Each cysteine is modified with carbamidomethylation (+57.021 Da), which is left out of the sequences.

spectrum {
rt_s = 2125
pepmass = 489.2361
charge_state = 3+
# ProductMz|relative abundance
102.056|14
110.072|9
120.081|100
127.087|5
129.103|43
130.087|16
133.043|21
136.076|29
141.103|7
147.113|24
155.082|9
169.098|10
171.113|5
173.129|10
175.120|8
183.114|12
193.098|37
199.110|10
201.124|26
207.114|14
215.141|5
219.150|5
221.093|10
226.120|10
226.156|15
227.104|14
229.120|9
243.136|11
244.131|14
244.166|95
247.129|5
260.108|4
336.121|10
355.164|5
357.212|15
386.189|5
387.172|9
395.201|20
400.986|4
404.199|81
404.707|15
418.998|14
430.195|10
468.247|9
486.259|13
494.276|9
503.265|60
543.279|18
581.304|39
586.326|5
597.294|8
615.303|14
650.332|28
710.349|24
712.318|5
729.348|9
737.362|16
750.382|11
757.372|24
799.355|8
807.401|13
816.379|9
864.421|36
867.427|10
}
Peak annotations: y1+ +K at 147.113, y2+ +P at 244.166, y3+ +C at 404.199, y4+ +V at 503.265, y5+ +F at 650.332, y6+ +S at 737.362, b2+ +KD at 244.131, b3+ +I at 357.212, b4+ +E at 486.259, b5+ +E at 615.303, b6+ +N at 729.348, b7+ +S at 816.379, y1-H2O+ at 129.103, y1-NH3+ at 130.087, y2-H2O+ at 226.156, y3-H2O+ at 386.189, y3-NH3+ at 387.172, b2-H2O+ at 226.120, b2-NH3+ at 227.104, b4-H2O+ at 468.247, b5-H2O+ at 597.294, b6-NH3+ at 712.318, b7-NH3+ at 799.355, int(DI-CO) at 201.124, int(IE-CO) at 215.141, int(DI) at 229.120, int(IE) at 243.136, int(VC) at 260.108, immonium E at 102.056, immonium F at 120.081, immonium C(cam) at 133.043
Likeliest peptide: KDIEENSFVCPK (very strong)
Mods: only the fixed ones; Bond coverage: 10 of 11; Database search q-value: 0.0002; Species: Clostridioides difficile; Residues whose order the peaks leave open: K1-D2

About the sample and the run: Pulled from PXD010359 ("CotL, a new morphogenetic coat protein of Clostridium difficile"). The sample was sourced from Clostridioides difficile 630. The sample: strain: 630; material: spores; extract: total spore proteins, urea 8 M. The protease here was trypsin. The mass spectrometer used was Q Exactive HF, with HCD as the fragmentation method.